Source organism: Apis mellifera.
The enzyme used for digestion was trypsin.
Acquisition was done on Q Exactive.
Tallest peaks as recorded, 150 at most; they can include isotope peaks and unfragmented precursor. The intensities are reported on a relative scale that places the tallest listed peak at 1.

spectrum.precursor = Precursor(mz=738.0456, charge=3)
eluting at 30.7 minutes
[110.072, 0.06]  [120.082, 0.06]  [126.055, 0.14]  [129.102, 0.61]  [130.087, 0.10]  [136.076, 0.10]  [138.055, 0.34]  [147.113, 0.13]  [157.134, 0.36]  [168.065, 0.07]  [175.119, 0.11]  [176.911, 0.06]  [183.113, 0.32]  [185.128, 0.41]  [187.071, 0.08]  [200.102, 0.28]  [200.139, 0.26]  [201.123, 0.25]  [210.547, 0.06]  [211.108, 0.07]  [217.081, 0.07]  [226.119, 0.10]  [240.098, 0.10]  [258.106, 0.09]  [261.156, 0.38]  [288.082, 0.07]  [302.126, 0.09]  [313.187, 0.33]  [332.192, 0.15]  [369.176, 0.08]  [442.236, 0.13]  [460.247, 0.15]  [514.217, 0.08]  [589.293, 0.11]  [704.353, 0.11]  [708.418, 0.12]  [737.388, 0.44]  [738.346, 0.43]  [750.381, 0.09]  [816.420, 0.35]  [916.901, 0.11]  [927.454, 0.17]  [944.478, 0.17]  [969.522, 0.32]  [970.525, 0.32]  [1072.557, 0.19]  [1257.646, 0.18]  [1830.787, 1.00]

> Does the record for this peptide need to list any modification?
Negative.

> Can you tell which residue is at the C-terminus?
Lysine, written K.

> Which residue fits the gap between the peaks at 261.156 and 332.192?
Taking the difference yields 71.036, in agreement with alanine (A), residue mass 71.037.

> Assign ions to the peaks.
147.113: y1 +K
261.156: y2 +N
332.192: y3 +A
460.247: y4 +Q
589.293: y5 +E
816.420: y7 +NL
944.478: y8 +Q
1257.646: y11 +ANK
185.128: b2 +LA
313.187: b3 +Q
129.102: y1-H2O
130.087: y1-NH3
927.454: y8-NH3
157.134: a2

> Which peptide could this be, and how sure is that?
LAQVEGDLEANKQNLEQANK (0.99)

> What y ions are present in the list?
y1, y2, y3, y4, y5, y7, y8 and y11.

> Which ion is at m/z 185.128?
The ion b2 gives the peak at m/z 185.128; it corresponds to the first 2 residues (LA), charge 1+.

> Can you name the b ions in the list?
b2 and b3.